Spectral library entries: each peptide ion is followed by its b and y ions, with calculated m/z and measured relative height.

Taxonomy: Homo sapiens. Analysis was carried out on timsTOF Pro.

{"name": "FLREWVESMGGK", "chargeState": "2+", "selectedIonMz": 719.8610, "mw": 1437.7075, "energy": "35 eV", "peak_list": [[392.196, 7778, "y4"], [417.261, 9555, "b3"], [608.271, 9999, "y6"], [960.494, 4443, "b7"], [1047.526, 4221, "b8"], [1178.562, 2888, "y10"], [1292.609, 2221, "b11"]]}

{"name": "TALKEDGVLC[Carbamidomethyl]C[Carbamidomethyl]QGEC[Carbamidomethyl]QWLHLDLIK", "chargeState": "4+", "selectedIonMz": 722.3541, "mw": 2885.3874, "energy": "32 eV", "peak_list": [[407.719, 6962, "b8++"], [543.314, 4177, "b5"], [658.341, 7343, "b6"], [715.362, 2785, "b7"], [738.451, 5571, "y6"], [756.387, 2531, "y12++"], [814.430, 9999, "b8"], [820.417, 4558, "y13++"], [900.432, 6074, "y14++"], [927.515, 2405, "b9"], [980.447, 5063, "y15++"], [1037.614, 2785, "y8"], [1087.545, 1139, "b10"], [1165.673, 2785, "y9"], [1325.703, 1266, "y10"]]}

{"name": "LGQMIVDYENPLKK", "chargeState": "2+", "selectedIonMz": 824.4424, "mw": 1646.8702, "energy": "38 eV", "peak_list": [[299.171, 5712, "b3"], [430.212, 7250, "b4"], [485.345, 4394, "y4"], [543.296, 8022, "b5"], [599.388, 5712, "y5"], [642.364, 5273, "b6"], [728.430, 2307, "y6"], [757.391, 9999, "b7"], [891.493, 5053, "y7"], [1006.520, 5385, "y8"], [1105.589, 6591, "y9"], [1163.540, 2417, "b10"], [1218.673, 6264, "y10"], [1349.713, 6371, "y11"], [1534.793, 1099, "y13"]]}

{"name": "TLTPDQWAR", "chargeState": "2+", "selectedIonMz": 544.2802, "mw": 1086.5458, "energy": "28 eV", "peak_list": [[215.139, 3313, "b2"], [316.187, 3750, "b3"], [432.235, 2937, "y3"], [560.294, 9999, "y4"], [675.321, 7436, "y5"], [772.374, 7123, "y6"], [873.421, 5248, "y7"], [986.505, 562, "y8"]]}

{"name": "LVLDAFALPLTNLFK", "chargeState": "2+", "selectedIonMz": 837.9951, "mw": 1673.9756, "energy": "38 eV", "peak_list": [[213.160, 1964, "b2"], [294.181, 1964, "y2"], [407.265, 5356, "y3"], [441.271, 5805, "b4"], [512.308, 2590, "b5"], [521.308, 7680, "y4"], [622.356, 2946, "y5"], [659.376, 2500, "b6"], [730.413, 3215, "b7"], [735.440, 4284, "y6"], [832.493, 9999, "y7"], [843.497, 804, "b8"], [945.577, 6337, "y8"], [1016.614, 5356, "y9"], [1053.634, 2322, "b10"], [1163.682, 6161, "y10"], [1234.719, 6874, "y11"], [1349.746, 5981, "y12"], [1462.830, 4909, "y13"]]}

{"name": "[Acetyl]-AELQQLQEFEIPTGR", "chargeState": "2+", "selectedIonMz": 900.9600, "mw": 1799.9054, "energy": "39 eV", "peak_list": [[232.140, 3462, "y2"], [333.188, 3462, "y3"], [356.182, 2539, "b3"], [430.241, 9999, "y4"], [484.240, 5771, "b4"], [543.325, 5156, "y5"], [612.299, 1384, "b5"], [672.367, 3537, "y6"], [725.383, 3000, "b6"], [819.436, 1769, "y7"], [853.441, 846, "b7"], [948.479, 692, "y8"], [982.484, 1999, "b8"], [1076.537, 3308, "y9"], [1129.552, 3615, "b9"], [1189.621, 2307, "y10"], [1317.680, 692, "y11"]]}

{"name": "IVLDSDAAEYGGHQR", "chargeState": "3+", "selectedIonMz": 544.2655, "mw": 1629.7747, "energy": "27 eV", "peak_list": [[359.175, 3186, "y6++"], [423.696, 2370, "y7++"], [440.236, 4592, "y3"], [459.215, 2370, "y8++"], [494.733, 5112, "y9++"], [497.258, 2888, "y4"], [552.247, 5849, "y10++"], [554.279, 9999, "y5"], [595.763, 4963, "y11++"], [653.276, 6147, "y12++"], [709.818, 9774, "y13++"], [717.343, 3332, "y6"], [759.353, 2888, "y14++"], [846.385, 3776, "y7"], [917.422, 6147, "y8"], [988.460, 2741, "y9"], [1103.486, 1777, "y10"], [1190.518, 3259, "y11"], [1191.553, 3110, "b12"], [1305.545, 3554, "y12"], [1418.630, 1629, "y13"]]}

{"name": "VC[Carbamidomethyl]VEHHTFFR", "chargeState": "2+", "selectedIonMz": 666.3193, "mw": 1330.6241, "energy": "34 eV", "peak_list": [[359.175, 6342, "b3"], [469.256, 5122, "y3"], [570.303, 6586, "y4"], [625.276, 8046, "b5"], [707.362, 9999, "y5"], [844.421, 5610, "y6"], [863.383, 4267, "b7"], [973.464, 1097, "y7"], [1072.532, 5488, "y8"], [1232.563, 1097, "y9"]]}

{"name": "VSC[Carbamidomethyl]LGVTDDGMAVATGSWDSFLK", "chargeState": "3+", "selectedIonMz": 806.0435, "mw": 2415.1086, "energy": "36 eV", "peak_list": [[398.205, 3547, "y6++"], [407.265, 4946, "y3"], [460.222, 4194, "b4"], [494.297, 2795, "y4"], [517.244, 4946, "b5"], [609.324, 1075, "y5"], [616.312, 3225, "b6"], [795.404, 3547, "y6"], [832.387, 2473, "b8"], [882.436, 4946, "y7"], [900.909, 4087, "y17++"], [939.457, 9999, "y8"], [947.414, 3764, "b9"], [950.443, 3979, "y18++"], [1004.435, 3010, "b10"], [1040.505, 1398, "y9"], [1111.542, 5912, "y10"], [1115.511, 968, "y21++"], [1135.476, 3010, "b11"], [1206.513, 4301, "b12"], [1210.610, 3010, "y11"], [1281.647, 4087, "y12"], [1305.581, 1075, "b13"], [1376.618, 968, "b14"]]}

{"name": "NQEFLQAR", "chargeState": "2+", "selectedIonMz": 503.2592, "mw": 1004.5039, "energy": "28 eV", "peak_list": [[243.109, 2217, "b2"], [246.156, 3813, "y2"], [372.151, 5517, "b3"], [374.215, 3969, "y3"], [487.299, 4587, "y4"], [519.220, 1443, "b4"], [634.367, 7372, "y5"], [763.410, 9999, "y6"], [891.468, 4948, "y7"]]}

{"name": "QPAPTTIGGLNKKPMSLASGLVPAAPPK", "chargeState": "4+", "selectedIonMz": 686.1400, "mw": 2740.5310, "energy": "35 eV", "peak_list": [[341.218, 9066, "y3"], [412.255, 9999, "y4"], [483.293, 7465, "y5"], [580.345, 9599, "y6"], [596.304, 2932, "b6"], [1207.704, 5864, "y13"]]}